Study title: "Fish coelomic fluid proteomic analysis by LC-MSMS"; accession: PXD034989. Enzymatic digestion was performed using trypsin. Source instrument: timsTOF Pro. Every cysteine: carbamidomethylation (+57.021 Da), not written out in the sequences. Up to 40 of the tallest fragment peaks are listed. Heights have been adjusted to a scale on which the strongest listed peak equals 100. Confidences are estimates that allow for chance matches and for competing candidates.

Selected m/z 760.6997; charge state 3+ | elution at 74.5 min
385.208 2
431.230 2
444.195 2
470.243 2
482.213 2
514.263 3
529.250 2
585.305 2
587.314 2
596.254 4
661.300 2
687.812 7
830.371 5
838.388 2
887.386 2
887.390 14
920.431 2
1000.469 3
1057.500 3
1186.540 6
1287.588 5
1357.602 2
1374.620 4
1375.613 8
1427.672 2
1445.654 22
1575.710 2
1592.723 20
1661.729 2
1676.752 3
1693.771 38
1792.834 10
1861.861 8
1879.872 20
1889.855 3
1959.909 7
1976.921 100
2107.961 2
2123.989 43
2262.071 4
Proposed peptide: GVFPSVTFASTEGLGPHNFCR, probability 99%
Calculated monoisotopic mass: 2279.0793 Da
Error: -0.9 ppm
Precursor neutral mass: 2279.077 Da
Fragment assignments: int(PSVT) 385.208; int(VFPS) 431.230; y7++ 444.195; b5-H2O 470.243; y3 482.213; y9++ 529.250; b6 587.314; y4 596.254; y12++ 687.812; y6 830.371; y15-H2O++ 838.388; y7 887.390; y8 1000.469; y9 1057.500; y10 1186.540; y11 1287.588; y12-NH3 1357.602; y12 1374.620; y13 1445.654; y14-NH3 1575.710; y14 1592.723; y15-NH3 1676.752; y15 1693.771; y16 1792.834; y17-H2O 1861.861; y17 1879.872; y18-NH3 1959.909; y18 1976.921; y19 2123.989